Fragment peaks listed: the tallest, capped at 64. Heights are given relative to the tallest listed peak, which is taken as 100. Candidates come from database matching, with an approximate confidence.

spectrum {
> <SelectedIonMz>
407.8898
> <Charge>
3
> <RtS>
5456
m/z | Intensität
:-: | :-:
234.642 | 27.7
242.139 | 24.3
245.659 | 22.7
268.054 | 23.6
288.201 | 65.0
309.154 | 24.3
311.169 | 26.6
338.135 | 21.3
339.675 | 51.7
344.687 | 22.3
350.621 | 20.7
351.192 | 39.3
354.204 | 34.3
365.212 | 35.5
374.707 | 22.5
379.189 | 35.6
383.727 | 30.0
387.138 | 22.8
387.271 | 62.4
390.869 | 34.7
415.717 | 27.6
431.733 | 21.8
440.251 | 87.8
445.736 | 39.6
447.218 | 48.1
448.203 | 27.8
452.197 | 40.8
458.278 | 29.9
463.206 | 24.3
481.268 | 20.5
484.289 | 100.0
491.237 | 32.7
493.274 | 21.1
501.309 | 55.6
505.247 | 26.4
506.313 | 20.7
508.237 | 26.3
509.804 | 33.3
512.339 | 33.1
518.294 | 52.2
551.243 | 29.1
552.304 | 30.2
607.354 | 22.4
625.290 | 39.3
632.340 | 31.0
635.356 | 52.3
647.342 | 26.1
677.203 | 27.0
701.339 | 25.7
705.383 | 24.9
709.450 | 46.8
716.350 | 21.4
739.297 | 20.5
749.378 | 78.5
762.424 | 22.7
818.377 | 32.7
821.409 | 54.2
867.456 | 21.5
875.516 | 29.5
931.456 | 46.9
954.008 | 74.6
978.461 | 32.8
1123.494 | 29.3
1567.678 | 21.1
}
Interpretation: DAGVIAGLNVLR, carrying an aluminium ion in place of three protons (+23.958 Da) at an undetermined site
Est. probability: 0.90
Precursor neutral mass: 1220.648 Da
Annotated peaks:
| m/z | ion |
|---|---|
| 268.054 | b_3 |
| 288.201 | y_2 |
| 387.271 | y_3 |
| 484.289 | y_4-NH3 |
| 501.309 | y_4 |
| 506.313 | y_10++ |
| 551.243 | b_6 |
| 818.377 | b_9-NH3 |

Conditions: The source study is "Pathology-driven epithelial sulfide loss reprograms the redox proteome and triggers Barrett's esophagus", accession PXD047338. Material from Homo sapiens was analysed. Experimental condition: material: esophageal biopsy. Enzyme used for proteolysis: trypsin. Analysis was carried out on timsTOF Pro 2.